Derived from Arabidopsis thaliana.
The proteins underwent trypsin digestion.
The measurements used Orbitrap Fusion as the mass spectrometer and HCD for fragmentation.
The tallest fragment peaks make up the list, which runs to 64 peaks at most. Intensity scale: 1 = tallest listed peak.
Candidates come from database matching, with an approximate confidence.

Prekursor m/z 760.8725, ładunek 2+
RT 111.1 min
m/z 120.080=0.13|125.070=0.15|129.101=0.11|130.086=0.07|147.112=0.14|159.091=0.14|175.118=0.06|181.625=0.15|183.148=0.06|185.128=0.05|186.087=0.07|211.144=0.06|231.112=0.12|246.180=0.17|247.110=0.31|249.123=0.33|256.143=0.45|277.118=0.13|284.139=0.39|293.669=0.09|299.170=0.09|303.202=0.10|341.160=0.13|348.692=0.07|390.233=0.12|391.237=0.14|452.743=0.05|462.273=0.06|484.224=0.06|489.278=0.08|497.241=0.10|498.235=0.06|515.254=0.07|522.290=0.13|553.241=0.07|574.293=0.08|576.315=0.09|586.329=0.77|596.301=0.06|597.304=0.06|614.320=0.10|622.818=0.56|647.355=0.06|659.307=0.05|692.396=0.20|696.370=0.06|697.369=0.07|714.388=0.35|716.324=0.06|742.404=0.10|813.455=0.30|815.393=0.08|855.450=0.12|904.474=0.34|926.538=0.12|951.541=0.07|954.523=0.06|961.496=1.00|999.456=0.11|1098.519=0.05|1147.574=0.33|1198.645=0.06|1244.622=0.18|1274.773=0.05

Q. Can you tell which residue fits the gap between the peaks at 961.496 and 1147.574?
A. Peak-to-peak difference 186.078; matches tryptophan (W), residue mass 186.079.

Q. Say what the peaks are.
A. 147.11 is y1, 246.18 is y2, 522.29 is y4, 692.40 is y6, 904.47 is y8, 452.74 is y8++, 961.50 is y9, 1147.57 is y10, 574.29 is y10++, 1244.62 is y11, 622.82 is y11++, 277.12 is b2, 999.46 is b9, 129.10 is y1-H2O, 130.09 is y1-NH3, 249.12 is a2, 256.14 is internal PW-CO, 284.14 is internal PW, 341.16 is internal PWG, 553.24 is internal PWGPD, 120.08 is immonium F, 159.09 is immonium W

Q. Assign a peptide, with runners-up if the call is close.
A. EFPWGPDGLFEVK
How sure: almost certain, 99%
Close rivals: none

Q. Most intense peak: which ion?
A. m/z 961.496 is labelled y9, which refers to the last 9 residues (GPDGLFEVK), charge 1+.

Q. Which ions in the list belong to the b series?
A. b2 and b9.

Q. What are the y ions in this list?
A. y1, y2, y4, y6, y8, y9, y10 and y11.

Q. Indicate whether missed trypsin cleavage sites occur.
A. There are none.